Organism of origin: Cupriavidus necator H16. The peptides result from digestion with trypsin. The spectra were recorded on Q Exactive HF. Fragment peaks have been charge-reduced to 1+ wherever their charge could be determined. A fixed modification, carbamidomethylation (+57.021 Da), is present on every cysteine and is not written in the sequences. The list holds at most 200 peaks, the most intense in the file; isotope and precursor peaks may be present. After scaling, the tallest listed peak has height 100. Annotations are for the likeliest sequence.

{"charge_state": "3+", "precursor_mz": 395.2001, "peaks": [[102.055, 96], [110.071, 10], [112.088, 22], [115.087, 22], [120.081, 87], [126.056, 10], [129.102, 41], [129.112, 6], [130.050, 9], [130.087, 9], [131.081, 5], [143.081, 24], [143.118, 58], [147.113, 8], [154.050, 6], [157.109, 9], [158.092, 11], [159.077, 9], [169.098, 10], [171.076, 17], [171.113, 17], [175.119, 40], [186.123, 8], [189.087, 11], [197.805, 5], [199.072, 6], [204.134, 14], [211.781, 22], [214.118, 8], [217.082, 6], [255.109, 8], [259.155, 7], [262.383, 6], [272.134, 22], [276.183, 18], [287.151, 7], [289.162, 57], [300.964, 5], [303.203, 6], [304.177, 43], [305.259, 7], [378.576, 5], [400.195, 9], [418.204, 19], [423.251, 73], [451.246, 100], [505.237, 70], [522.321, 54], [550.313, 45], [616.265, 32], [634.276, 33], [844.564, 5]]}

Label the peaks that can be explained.
* 175.12 = y1 +R
* 289.16 = y2 +N
* 418.20 = y3 +E
* 505.24 = y4 +S
* 634.28 = y5 +E
* 304.18 = b2 +RF
* 451.25 = b3 +F
* 550.31 = b4 +V
* 157.11 = y1-H2O
* 158.09 = y1-NH3
* 272.13 = y2-NH3
* 400.20 = y3-H2O
* 616.27 = y5-H2O
* 287.15 = b2-NH3
* 129.11 = a1
* 276.18 = a2
* 423.25 = a3
* 522.32 = a4
* 189.09 = int ES-CO
* 199.07 = int ES-H2O
* 217.08 = int ES
* 102.06 = immonium E
* 112.09 = immonium R-NH3
* 120.08 = immonium F

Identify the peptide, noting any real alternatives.
RFFVESENR, 99%

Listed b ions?
b2, b3 and b4.

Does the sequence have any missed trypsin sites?
Missed after R1; count 1.

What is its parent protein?
Large ribosomal subunit protein bL28 (rpmB, Q0K7B2), residues 37 to 45.